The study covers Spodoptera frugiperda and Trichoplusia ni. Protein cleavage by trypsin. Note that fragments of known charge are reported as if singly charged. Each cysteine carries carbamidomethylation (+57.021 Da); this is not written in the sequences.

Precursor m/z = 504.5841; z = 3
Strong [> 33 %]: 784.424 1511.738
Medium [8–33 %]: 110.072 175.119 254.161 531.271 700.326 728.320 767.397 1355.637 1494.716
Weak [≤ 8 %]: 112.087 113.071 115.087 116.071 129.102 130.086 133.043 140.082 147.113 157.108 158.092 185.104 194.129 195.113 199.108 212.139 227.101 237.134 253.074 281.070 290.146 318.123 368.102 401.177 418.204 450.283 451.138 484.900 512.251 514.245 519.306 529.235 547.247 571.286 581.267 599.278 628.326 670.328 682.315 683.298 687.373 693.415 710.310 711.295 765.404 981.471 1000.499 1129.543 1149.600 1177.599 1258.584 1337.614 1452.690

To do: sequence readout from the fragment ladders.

The precursor, m/z 504.5841 with charge state 3+, has neutral mass 1510.730 Da.

With water plus a proton (19.018) as the starting point, the y ladder from the C-terminus reads:
y1 175.119: +156.101 = R
y 531.271: +356.152 = a gap of unknown composition
y 687.373: +156.102 = R
y 784.424: +97.051 = P
y 1000.499: +216.075 = perhaps D + T, or E + S (order unknown)
y 1129.543: +129.044 = E
y 1258.584: +129.041 = E
y 1355.637: +97.053 = P
End of the y ladder to MH+: 156.10 = R

From the N-terminus, the b series, with one proton (1.007) as its origin:
b2 254.161: +253.154 = perhaps P + R (order unknown)
b4 512.251: +258.090 = tentatively E + E
b5 599.278: +87.027 = S
b6 728.320: +129.042 = E
b8 981.471: +253.151 = perhaps P + R (order unknown)
b10 1177.599: +196.128 = perhaps P + V (order unknown)
b11 1337.614: +160.015 = C(+57.02)
What is left from the last b ion to MH+ less water: 156.11 = R

Together the steps give RPEESEPR[196.128]CR, with each open stretch written as its mass.

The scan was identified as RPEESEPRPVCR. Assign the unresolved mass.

Gap 196.128 -> PV (196.121)
Whole peptide: calculated 1510.731 Da, measured 1510.730.

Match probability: 99%
Fragment matches: 112.087 -> imm R-NH3 | 133.043 -> imm C(cam) | 157.108 -> y(1)-H2O | 158.092 -> y(1)-NH3 | 175.119 -> y(1) | 199.108 -> PE-CO internal | 227.101 -> PE internal | 237.134 -> b(2)-NH3 | 254.161 -> b(2) | 318.123 -> y(2)-NH3 | 450.283 -> PRPV internal | 512.251 -> b(4) | 514.245 -> y(4)-NH3 | 531.271 -> y(4) | 571.286 -> a(5) | 581.267 -> b(5)-H2O | 599.278 -> b(5) | 687.373 -> y(5) | 700.326 -> a(6) | 710.310 -> b(6)-H2O | 711.295 -> b(6)-NH3 | 728.320 -> b(6) | 767.397 -> y(6)-NH3 | 784.424 -> y(6) | 981.471 -> b(8) | 1000.499 -> y(8) | 1129.543 -> y(9) | 1149.600 -> a(10) | 1177.599 -> b(10) | 1258.584 -> y(10) | 1337.614 -> b(11) | 1355.637 -> y(11) | 1511.738 -> precursor